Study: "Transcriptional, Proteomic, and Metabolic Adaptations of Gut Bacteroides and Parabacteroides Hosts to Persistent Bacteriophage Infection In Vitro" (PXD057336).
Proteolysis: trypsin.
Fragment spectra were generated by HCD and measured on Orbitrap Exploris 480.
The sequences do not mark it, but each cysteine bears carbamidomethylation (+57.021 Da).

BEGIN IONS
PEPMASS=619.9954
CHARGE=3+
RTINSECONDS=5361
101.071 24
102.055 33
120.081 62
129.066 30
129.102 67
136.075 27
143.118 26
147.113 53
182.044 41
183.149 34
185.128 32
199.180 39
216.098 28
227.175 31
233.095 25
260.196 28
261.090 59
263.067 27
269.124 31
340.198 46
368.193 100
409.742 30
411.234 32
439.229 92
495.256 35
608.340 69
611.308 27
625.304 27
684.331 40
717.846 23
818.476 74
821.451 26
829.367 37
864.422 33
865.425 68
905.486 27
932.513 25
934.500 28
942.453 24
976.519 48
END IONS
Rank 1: AGAEGGQIIENPILSNFK
How sure: high
Mods: none
Chemical formula: C82H132N22O27
Theoretical neutral mass: 1856.9632 Da
Precursor error: +0.6 ppm
Matched intensity: 34%
Backbone bonds with an ion: 7 of 17
Observed mass: 1856.964 Da
Order not shown by the fragments: A1-G2, A3-I8, I9-E10, P12-I13, S15-F17
Fragment matches: 101.071 a2, 102.055 imm E, 120.081 imm F, 129.066 b2, 129.102 y1-H2O, 147.113 y1, 409.742 y7^2+, 495.256 y4, 608.340 y5, 684.331 b8, 818.476 y7, 932.513 y8